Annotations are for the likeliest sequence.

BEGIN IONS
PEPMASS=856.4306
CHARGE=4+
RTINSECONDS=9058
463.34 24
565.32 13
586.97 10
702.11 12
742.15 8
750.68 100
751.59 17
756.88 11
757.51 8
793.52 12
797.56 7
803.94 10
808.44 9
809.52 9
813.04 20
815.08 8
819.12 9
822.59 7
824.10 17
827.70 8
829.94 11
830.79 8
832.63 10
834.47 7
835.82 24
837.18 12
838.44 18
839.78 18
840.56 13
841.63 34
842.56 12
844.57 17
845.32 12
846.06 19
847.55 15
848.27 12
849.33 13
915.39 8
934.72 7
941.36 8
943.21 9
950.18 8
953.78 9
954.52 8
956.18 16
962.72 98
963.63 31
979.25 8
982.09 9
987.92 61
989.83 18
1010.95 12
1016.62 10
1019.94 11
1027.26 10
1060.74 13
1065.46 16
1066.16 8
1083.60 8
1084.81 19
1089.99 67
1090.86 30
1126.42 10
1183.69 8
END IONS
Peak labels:
  463.34 y2
  793.52 y6
  756.88 y13(2+)
  849.33 y15(2+)
  962.72 y17(2+)
  1019.94 y18(2+)
  838.44 b5
  750.68 b10(2+)
  956.18 b14(2+)
Hits:
1) (tmt)-NIFSFYLNRDPEGQPGGELMLGGTDSK(tmt) + a sodium ion in place of a proton (+21.982 Da) (site open) | 40%
Measured neutral mass: 3421.693 Da

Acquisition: The sample is from Mus musculus. Enzyme: trypsin. Fragmentation | CID. The fragment scans are low resolution (about ±0.5 m/z).